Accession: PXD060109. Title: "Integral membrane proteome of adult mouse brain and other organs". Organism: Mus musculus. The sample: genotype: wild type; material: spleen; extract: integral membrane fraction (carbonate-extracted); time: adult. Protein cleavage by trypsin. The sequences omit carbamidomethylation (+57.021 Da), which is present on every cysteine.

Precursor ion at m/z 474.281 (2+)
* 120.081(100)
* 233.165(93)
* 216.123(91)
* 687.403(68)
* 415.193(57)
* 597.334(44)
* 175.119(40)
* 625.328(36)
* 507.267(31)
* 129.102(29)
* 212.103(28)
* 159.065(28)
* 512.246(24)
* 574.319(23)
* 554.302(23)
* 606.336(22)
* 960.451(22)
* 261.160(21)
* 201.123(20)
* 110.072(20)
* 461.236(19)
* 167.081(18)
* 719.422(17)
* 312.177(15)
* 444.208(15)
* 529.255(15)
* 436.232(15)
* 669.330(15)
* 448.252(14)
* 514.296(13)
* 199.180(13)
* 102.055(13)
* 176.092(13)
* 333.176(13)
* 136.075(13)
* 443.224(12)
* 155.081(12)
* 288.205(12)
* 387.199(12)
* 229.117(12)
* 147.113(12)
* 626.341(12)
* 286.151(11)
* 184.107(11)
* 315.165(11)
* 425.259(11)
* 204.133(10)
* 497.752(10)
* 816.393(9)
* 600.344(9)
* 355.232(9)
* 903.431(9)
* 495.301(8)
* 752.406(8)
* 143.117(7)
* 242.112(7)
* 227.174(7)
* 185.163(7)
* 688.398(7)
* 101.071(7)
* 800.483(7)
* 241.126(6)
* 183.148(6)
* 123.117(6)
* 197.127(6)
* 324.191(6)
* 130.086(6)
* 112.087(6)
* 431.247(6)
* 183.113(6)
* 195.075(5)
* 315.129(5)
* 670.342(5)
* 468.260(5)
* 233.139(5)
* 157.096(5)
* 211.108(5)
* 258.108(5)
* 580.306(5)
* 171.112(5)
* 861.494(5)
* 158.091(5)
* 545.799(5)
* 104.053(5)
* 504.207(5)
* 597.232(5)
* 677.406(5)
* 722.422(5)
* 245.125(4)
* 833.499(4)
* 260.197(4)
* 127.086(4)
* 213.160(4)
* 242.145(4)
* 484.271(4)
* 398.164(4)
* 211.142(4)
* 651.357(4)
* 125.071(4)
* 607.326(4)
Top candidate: FILIQEGK
Match confidence: firm
Modified residues: none
Elemental formula: C45H74N10O12
Calculated mass: 946.5488 Da
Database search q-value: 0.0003
Neutral mass: 946.547 Da
Residues whose order the peaks leave open: none
Fragment assignments: y(1) = 147.11 | y(2) = 204.13 | y(3) = 333.18 | y(4) = 461.24 | y(5) = 574.32 | y(6) = 687.40 | y(7) = 800.48 | b(2) = 261.16 | y(1)-H2O = 129.10 | y(1)-NH3 = 130.09 | y(3)-H2O = 315.17 | y(4)-H2O = 443.22 | y(4)-NH3 = 444.21 | a(2) = 233.17 | internal QEG = 315.13 | internal LIQ = 355.23 | imm(Q) = 101.07 | imm(E) = 102.06 | imm(F) = 120.08